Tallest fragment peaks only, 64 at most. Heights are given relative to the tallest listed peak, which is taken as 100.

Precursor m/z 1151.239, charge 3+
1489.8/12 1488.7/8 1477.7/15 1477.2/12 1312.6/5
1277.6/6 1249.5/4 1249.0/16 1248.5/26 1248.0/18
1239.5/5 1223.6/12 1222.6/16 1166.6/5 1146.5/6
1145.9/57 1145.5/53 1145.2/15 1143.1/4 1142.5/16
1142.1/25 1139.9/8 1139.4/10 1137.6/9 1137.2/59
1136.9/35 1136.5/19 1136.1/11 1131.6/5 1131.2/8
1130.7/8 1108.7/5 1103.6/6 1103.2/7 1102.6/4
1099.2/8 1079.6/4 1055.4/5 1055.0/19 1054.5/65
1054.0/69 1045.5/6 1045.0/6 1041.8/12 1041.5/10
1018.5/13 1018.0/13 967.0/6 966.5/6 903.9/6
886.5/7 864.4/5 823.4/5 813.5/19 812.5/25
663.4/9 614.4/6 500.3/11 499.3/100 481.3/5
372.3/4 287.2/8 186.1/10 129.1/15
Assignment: TGKPMINLYTDKDTGK(+43.01)PKGEATVSFDDPPSAK (very low); or TGKPMINLYTDK(+43.01)DTGKPKGEATVSFDDPPSAK (very low)
These differ only in where the modification sits.
Measured neutral mass: 3450.695 Da
Assignments, taking the likeliest candidate:
129.1  y_1-18
481.3  y_5-18
499.3  y_5
500.3  y_5 iso1
614.4  y_6
823.4  y_16(2+)
903.9  b_16(2+)
1018.5  b_9
1045.0  b_19(2+)
1136.1  b_21-18(2+)
1145.2  b_21(2+)
1477.2  b_27(2+)
1477.7  b_13

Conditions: The origin of the sample is Homo sapiens. The proteins had been digested by trypsin. Spectra were acquired by HCD fragmentation; the instrument was Orbitrap Fusion Lumos. MS2 resolution: low (0.5 m/z tolerance).